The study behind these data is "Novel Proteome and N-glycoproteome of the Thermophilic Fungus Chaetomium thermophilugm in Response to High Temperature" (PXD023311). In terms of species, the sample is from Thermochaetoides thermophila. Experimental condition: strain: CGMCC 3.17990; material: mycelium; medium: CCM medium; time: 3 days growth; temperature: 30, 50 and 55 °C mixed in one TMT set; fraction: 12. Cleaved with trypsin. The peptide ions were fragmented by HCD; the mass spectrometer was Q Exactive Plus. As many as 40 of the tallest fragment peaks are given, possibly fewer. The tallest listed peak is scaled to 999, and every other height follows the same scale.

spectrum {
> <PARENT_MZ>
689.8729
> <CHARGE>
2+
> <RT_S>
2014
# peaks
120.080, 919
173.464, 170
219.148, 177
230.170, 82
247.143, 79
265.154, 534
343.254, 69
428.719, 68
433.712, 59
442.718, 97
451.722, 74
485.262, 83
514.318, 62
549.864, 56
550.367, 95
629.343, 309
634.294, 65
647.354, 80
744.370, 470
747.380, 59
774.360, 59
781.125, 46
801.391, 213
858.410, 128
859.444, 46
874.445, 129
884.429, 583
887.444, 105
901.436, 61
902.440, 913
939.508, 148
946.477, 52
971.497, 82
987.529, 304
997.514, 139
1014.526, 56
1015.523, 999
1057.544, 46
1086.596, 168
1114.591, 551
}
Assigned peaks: {"immonium F": 120.080, "cleaved tag": 230.170, "y2-H2O": 247.143, "y2": 265.154, "b1": 343.254, "b3": 514.318, "b4": 629.343, "b5": 744.370, "b6": 801.391, "a7": 874.445, "b7-H2O": 884.429, "b7": 902.440, "a8": 987.529, "b8-H2O": 997.514, "b8": 1015.523, "a9": 1086.596, "b9": 1114.591}
Assignment: [TMT6plex]-IGNDN[Deamidated]GTLVFV
Match confidence: high, 99%
Other contenders: none close
Mods: a TMT 6/10/11-plex tag on the N-terminus and deamidation on N5
Calculated mass: 1377.7343 Da
Error: -2.2 ppm
Explained intensity: 77%
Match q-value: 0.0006
Source protein: LysM domain-containing protein (CTHT_0025200, G0S5W8)
Location: 317-327